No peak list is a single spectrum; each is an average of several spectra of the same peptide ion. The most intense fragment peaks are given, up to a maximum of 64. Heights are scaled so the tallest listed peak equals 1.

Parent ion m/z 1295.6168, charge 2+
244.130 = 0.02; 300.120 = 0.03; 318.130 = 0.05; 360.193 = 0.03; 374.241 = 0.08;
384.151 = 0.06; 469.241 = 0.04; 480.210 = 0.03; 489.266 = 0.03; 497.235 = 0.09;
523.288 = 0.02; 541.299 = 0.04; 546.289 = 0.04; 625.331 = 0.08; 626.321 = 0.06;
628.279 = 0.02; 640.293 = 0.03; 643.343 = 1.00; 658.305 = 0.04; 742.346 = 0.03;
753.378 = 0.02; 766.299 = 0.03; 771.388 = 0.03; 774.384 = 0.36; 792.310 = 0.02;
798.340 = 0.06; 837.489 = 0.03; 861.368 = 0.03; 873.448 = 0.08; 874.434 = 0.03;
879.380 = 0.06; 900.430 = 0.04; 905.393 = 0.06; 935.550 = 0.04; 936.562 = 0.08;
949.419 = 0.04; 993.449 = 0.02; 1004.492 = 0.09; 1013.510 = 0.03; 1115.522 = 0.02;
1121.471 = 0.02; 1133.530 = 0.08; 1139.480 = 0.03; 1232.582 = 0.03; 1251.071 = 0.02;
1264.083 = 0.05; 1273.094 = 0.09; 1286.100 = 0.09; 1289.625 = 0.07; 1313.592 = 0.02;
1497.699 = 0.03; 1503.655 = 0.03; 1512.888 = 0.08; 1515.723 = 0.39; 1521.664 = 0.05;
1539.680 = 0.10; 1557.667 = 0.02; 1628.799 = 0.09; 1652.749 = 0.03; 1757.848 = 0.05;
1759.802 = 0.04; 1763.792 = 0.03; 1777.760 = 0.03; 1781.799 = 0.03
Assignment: TTDVTGTIE(co2)LPEGVEMVMPGDNIK (secure, 99%)
Modified residues: carboxylation on E9
Annotated peaks: y6 (643.343), y14 (1515.723), y7 (774.384), y9 (1004.492), y15 (1628.799), int. PGDNI (497.235), y10 (1133.530), y6-H2O (625.331), y8 (873.448), y3 (374.241), y12 (1289.625), y6-NH3 (626.321), int. PGDN (384.151), b3 (318.130), y5 (546.289), b7-H2O (658.305), b8-H2O (771.388), y14-H2O (1497.699), b3-H2O (300.120), y4 (489.266), y10-H2O (1115.522)

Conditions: The sample comes from Escherichia coli. Fragmented by HCD.